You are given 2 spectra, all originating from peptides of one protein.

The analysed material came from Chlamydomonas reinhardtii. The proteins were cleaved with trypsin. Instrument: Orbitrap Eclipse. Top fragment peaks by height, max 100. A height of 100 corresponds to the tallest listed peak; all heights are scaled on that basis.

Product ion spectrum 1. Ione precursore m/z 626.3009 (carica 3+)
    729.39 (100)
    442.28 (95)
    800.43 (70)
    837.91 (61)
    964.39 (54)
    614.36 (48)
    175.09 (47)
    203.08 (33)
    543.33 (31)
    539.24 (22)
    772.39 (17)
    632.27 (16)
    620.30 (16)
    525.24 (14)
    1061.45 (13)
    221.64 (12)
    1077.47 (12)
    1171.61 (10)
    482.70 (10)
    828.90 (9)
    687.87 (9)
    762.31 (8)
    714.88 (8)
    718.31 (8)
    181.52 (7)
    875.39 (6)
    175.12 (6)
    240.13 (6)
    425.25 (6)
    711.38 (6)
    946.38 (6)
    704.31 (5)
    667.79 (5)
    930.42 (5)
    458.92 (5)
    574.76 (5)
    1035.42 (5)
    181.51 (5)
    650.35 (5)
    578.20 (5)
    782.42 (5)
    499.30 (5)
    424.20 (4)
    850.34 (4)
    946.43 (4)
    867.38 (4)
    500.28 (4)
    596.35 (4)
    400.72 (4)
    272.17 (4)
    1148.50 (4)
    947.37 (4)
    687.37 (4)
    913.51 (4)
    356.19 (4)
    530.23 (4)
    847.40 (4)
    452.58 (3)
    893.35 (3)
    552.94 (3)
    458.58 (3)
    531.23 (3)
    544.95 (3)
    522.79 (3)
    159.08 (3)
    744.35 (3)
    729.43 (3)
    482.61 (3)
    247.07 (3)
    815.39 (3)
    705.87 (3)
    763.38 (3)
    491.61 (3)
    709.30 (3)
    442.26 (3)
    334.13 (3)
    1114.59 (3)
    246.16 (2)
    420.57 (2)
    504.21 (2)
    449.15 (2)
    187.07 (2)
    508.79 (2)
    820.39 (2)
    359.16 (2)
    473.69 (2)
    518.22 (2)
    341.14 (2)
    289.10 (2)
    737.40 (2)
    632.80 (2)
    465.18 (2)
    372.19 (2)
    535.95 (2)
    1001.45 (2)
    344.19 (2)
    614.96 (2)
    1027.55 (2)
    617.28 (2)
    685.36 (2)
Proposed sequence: AMMDEKGSNIADATPVAR (0.99)
Peak annotations:
159.08  internal AD-CO
175.09  a2
175.12  y1
187.07  internal AD
203.08  b2
221.64  y4^2
246.16  y2
247.07  internal MD
272.17  y5^2
334.13  b3
356.19  y7-H2O^2
359.16  internal ADAT
372.19  internal GSNI
400.72  y8^2
425.25  y4-NH3
442.28  y4
449.15  b4
473.69  b9-H2O^2
482.70  b9^2
504.21  internal MDEK
530.23  b10-H2O^2
539.24  b10^2
543.33  y5
574.76  b11^2
578.20  b5
596.35  y6-H2O
614.36  y6
620.30  precursor-H2O^3
632.27  b12^2
650.35  y13^2
667.79  b13^2
705.87  y14-H2O^2
709.30  b14-H2O^2
711.38  y7-H2O
714.88  y14^2
718.31  b14^2
729.39  y7
763.38  y15-H2O^2
772.39  y15^2
782.42  y8-H2O
800.43  y8
828.90  y16-H2O^2
837.91  y16^2
850.34  b8
913.51  y9
946.38  b9-H2O
947.37  b9-NH3
964.39  b9
1027.55  y10
1077.47  b10
1114.59  y11
1148.50  b11
1171.61  y12

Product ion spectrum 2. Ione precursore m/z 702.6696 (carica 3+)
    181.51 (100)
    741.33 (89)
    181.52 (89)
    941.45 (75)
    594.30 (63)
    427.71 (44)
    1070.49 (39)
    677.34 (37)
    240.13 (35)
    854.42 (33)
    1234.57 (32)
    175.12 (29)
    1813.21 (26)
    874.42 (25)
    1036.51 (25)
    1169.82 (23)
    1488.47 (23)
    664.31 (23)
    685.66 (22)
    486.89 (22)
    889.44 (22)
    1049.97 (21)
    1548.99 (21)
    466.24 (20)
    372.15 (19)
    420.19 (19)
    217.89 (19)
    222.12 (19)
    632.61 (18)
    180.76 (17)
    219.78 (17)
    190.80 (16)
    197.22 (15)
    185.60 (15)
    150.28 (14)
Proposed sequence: EKFLNEQFESLM(+15.99)QQYR (0.99)
Peak annotations:
175.12  y1
240.13  b2-H2O
372.15  internal NEQ
427.71  y6^2
466.24  y3
594.30  y4
664.31  y10-H2O^2
677.34  y5-CH4SO
741.33  y5
854.42  y6
889.44  b7
941.45  y7
1036.51  b8
1070.49  y8
1234.57  b10-H2O

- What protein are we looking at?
  Intraflagellar transport protein 57 (IFT57, Q2XQY7).

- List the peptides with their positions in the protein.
  EKFLNEQFESLMQQYR (349-364), AMMDEKGSNIADATPVAR (403-420).

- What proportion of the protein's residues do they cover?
  Coverage 7% (34/469 residues).